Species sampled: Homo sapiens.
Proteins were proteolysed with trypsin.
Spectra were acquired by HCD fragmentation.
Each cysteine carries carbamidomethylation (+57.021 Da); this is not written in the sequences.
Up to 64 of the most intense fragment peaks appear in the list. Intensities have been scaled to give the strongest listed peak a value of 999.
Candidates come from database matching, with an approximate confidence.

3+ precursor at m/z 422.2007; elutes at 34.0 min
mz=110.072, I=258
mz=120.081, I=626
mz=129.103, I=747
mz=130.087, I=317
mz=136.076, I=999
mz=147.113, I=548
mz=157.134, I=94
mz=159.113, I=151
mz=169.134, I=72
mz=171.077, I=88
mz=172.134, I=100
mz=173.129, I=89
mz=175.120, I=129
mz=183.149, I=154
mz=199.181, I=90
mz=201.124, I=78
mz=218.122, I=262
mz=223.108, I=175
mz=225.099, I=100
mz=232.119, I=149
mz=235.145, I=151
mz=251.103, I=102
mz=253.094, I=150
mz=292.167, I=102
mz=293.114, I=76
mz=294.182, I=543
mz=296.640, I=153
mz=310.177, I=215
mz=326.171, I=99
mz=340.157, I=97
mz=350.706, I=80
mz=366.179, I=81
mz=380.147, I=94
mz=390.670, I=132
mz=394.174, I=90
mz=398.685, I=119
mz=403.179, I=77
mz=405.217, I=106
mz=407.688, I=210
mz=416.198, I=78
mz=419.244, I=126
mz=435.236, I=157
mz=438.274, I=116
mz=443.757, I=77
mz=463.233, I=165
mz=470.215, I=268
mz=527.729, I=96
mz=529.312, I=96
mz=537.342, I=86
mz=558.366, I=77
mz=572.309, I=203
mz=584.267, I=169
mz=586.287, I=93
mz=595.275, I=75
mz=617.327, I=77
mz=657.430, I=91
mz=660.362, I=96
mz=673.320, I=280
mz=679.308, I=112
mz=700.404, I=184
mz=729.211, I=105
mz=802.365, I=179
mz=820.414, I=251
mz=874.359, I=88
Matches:
#1 PLDHESYEFK | 99%
Molecular formula: C58H81N13O19 | Matched intensity: 64% | Backbone bonds with an ion: 8 of 9 | Species: Homo sapiens | Order taken from the database: Y7-E8
Ions assigned:
136.076 → imm Y
129.103 → y1-H2O
120.081 → imm F
147.113 → y1
294.182 → y2
130.087 → y1-NH3
673.320 → y5
470.215 → y7(2+)
110.072 → imm H
802.365 → y6
223.108 → SY-CO internal
584.267 → y9(2+)
463.233 → b4
435.236 → a4
183.149 → a2
296.640 → b5(2+)
253.094 → DH internal
232.119 → b4(2+)
679.308 → b6
405.217 → y3-H2O
251.103 → SY internal
225.099 → DH-CO internal
326.171 → b3
340.157 → b6(2+)
527.729 → y8(2+)
380.147 → ESY internal
586.287 → y4
366.179 → LDH internal
416.198 → p-H2O(3+)
293.114 → YE internal